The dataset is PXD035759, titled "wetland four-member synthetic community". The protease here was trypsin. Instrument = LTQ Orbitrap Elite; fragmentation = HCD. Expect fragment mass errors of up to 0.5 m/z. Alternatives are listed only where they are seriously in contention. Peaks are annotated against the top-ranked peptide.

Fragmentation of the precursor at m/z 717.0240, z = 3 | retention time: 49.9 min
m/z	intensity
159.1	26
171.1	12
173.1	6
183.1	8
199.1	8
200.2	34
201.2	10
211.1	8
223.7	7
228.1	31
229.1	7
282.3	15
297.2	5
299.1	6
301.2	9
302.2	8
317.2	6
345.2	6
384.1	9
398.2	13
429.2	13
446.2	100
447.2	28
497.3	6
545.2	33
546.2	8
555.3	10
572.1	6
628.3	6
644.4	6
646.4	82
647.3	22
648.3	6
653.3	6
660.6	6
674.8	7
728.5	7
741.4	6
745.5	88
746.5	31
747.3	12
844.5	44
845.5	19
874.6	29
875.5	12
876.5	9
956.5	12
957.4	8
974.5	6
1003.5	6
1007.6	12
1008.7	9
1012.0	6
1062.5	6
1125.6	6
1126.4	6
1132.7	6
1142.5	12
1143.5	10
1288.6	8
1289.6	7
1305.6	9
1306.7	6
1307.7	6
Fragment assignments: 446.2 y4, 223.7 y4^2+, 545.2 y5 +V, 646.4 y6 +T, 745.5 y7 +V, 844.5 y8 +V, 1007.6 y9 +Y, 874.6 y15^2+, 228.1 b2 +NL, 956.5 b9, 1142.5 b10 +W, 572.1 b10^2+, 1305.6 b11 +Y, 653.3 b11^2+, 429.2 y4-NH3, 211.1 b2-NH3, 297.2 b3-H2O, 384.1 b4-H2O, 1125.6 b10-NH3, 1288.6 b11-NH3, 644.4 b11-H2O^2+, 200.2 a2, 159.1 Imm-W, 447.2 y4 isotope, 546.2 y5 isotope, 647.3 y6 isotope, 746.5 y7 isotope, 845.5 y8 isotope, 957.4 b9 isotope, 1008.7 y9 isotope, 1143.5 b10 isotope, 1289.6 b11-NH3 isotope, 1306.7 b11 isotope
Sequence: NLSSPIDNDWYVVTVPSSR
How sure: 0.99
Calculated monoisotopic mass: 2148.0487 Da
Precursor error: +0.7 ppm
Intensity explained: 75%
Backbone bonds with an ion: 9 of 18
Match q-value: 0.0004
From protein: Peptidase domain protein (Ccel_2583, B8I6R9)
Taxon: Ruminiclostridium cellulolyticum